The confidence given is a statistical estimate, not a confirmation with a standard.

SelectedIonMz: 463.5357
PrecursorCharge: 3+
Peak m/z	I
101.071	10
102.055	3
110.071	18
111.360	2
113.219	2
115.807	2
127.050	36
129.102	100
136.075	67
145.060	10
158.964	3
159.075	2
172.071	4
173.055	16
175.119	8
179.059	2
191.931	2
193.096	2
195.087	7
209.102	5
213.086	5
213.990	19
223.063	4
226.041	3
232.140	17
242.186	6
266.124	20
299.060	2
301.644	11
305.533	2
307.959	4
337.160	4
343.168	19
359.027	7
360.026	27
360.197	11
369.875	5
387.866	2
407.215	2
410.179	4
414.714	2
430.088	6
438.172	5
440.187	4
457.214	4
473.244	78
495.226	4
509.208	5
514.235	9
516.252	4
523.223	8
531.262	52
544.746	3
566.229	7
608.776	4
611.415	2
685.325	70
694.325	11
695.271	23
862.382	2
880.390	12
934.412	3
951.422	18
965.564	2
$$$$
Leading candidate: GDAGHAGEYGNQGR
Assignment confidence: near certain, 99%
Monoisotopic mass: 1387.5865 Da
Precursor error: -0.9 ppm
Intensity explained: 44%
Bond coverage: 10 of 13
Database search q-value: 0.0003
Species: Xenopus laevis
Neutral mass: 1387.585 Da
Peak annotations:
  175.119 y1
  232.140 y2
  360.197 y3
  531.262 y5
  694.325 y6
  880.390 y8
  951.422 y9
  544.746 y10++
  608.776 y12++
  173.055 b2
  438.172 b5
  509.208 b6
  566.229 b7
  695.271 b8
  343.168 y3-NH3
  457.214 y4-NH3
  514.235 y5-NH3
  862.382 y8-H2O
  145.060 a2
  410.179 a5
  266.124 AGH internal
  337.160 AGHA internal
  101.071 immonium Q
  102.055 immonium E
  110.071 immonium H
  136.075 immonium Y

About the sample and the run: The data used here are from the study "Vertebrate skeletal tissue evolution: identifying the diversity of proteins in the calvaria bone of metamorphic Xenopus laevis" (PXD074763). Sample organism: Xenopus laevis. Sample details: material: calvaria bone (frontoparietal); time: stage NF60 (metamorphic tadpole). Digestion was done with trypsin. The instrument in this experiment was Q Exactive HF-X. Charge deconvolution was applied to those fragments whose charge was readable.